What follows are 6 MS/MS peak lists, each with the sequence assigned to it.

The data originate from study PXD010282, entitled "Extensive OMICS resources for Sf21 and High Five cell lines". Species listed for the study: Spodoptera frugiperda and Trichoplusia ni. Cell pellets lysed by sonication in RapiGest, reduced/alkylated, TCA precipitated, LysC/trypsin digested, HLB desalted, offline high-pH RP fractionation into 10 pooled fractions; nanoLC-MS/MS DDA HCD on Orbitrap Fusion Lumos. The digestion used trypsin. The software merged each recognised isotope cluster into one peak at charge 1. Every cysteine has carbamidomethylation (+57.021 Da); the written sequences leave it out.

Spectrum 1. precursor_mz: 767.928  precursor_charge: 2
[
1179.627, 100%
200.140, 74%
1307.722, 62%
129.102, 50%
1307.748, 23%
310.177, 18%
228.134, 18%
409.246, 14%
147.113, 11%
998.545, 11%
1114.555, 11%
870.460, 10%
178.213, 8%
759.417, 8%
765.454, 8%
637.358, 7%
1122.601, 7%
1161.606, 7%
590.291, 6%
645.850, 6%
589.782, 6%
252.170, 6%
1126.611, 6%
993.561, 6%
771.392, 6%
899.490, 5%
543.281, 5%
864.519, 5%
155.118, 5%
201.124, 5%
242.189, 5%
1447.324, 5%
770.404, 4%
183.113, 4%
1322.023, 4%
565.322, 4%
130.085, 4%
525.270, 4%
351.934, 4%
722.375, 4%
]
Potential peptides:
1) NIKGEEVKLDVYK: 99%
Calculated monoisotopic mass: 1533.8403 Da
Backbone bonds with an ion: 10 of 12
Taxon: Trichoplusia ni
Annotated peaks:
129.10: y1-H2O
130.09: y1-NH3
147.11: y1
200.14: a2
228.13: b2
310.18: y2
409.25: y3
525.27: b5-NH3
637.36: y5
645.85: y11-NH3²⁺
759.42: precursor-NH3²⁺
765.45: y6
770.40: b7
864.52: y7
993.56: y8
1122.60: y9
1126.61: b10
1161.61: y10-H2O
1179.63: y10
1307.72: y11

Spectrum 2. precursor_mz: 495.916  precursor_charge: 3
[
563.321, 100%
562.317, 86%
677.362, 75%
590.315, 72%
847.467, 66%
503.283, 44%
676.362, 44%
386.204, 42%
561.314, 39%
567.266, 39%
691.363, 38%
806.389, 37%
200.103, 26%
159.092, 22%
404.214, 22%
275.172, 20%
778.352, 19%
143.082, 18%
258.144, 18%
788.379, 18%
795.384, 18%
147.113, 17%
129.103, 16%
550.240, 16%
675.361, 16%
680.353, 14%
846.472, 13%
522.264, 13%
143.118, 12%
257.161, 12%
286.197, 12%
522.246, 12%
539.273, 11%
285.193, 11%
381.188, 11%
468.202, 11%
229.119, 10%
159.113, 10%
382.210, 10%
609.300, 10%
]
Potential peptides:
1) WSHGVLDTSVEQK: 99%
Calculated monoisotopic mass: 1484.7260 Da
Backbone bonds with an ion: 9 of 12
Taxon: Trichoplusia ni
Annotated peaks:
129.10: y1-H2O
147.11: y1
159.09: imm. W
257.16: y2-H2O
258.14: y2-NH3
275.17: y2
381.19: int. SHGV
386.20: y3-H2O
404.21: y3
468.20: b4
503.28: y4
539.27: a5
567.27: b5
590.32: y5
680.35: b6
691.36: y6
788.38: y7-H2O
795.38: b7
806.39: y7

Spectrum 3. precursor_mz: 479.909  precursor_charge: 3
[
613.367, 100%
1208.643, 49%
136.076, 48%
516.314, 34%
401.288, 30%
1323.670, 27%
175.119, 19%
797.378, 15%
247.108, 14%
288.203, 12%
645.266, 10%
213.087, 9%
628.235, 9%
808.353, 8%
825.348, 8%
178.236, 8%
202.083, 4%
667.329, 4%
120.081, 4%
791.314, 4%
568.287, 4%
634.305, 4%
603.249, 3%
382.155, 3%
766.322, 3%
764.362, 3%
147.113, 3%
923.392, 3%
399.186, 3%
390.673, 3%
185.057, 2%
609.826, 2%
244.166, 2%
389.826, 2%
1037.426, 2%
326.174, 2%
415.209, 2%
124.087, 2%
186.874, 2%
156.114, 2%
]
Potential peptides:
1) NDFREYPDILR: 99%
Calculated monoisotopic mass: 1436.7048 Da
Backbone bonds with an ion: 7 of 10
Annotated peaks:
120.08: imm. F
136.08: imm. Y
175.12: y1
202.08: a2
213.09: int. PD
288.20: y2
326.17: int. PDI
401.29: y3
516.31: y4
613.37: y5
645.27: b5-NH3
825.35: b6
1037.43: b8
1208.64: y9
1323.67: y10

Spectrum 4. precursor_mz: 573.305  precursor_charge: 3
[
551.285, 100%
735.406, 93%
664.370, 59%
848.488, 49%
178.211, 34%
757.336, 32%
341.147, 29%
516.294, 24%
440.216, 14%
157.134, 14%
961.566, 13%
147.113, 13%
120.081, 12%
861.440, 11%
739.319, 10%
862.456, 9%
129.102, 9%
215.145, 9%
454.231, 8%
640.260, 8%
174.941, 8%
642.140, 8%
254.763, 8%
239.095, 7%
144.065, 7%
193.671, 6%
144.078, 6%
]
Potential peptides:
1) ETSPGGEVLLALPSGYK: 90%
Calculated monoisotopic mass: 1716.8934 Da
Backbone bonds with an ion: 7 of 16
Annotated peaks:
129.10: y1-H2O
147.11: y1
341.15: int. PGGE
440.22: int. PGGEV
454.23: y4
551.29: y5
640.26: b7-H2O
664.37: y6
735.41: y7
757.34: b8
848.49: y8
961.57: y9

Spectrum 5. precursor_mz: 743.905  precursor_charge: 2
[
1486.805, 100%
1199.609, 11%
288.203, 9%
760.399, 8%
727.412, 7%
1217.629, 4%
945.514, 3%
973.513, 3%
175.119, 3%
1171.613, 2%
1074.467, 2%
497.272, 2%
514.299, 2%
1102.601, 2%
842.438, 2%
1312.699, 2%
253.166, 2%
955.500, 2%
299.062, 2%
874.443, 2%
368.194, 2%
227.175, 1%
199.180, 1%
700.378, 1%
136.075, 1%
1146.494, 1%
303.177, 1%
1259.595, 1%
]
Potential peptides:
1) LRDFIDNVPEIR: 99%
Calculated monoisotopic mass: 1485.7940 Da
Backbone bonds with an ion: 8 of 11
Taxon: Trichoplusia ni
Annotated peaks:
175.12: y1
253.17: b2-NH3
288.20: y2
368.19: b3-NH3
497.27: y4-NH3
514.30: y4
727.41: y6
760.40: b6
842.44: y7
874.44: b7
945.51: a8
955.50: b8-H2O
973.51: b8
1102.60: y9
1171.61: a10
1199.61: b10
1217.63: y10
1312.70: b11
1486.81: precursor

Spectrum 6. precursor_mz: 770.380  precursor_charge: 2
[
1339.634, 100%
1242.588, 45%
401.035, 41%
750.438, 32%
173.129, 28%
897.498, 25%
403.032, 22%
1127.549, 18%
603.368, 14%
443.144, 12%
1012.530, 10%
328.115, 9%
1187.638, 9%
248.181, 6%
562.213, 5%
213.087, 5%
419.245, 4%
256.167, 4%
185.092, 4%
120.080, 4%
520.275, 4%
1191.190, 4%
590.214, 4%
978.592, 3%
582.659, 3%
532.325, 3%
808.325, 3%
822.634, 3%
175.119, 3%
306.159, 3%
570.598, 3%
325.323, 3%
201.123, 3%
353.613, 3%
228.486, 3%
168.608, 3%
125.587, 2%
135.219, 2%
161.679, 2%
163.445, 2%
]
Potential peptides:
1) TVPDDDFFALLMR: 99%
Calculated monoisotopic mass: 1538.7439 Da
Backbone bonds with an ion: 11 of 12
Taxon: Trichoplusia ni
Annotated peaks:
120.08: imm. F
173.13: a2
175.12: y1
185.09: int. PD-CO
201.12: b2
213.09: int. PD
306.16: y2
328.12: int. PDD
419.25: y3
443.14: int. PDDD
532.33: y4
590.21: int. PDDDF
603.37: y5
750.44: y6
897.50: y7
1012.53: y8
1127.55: y9
1242.59: y10
1339.63: y11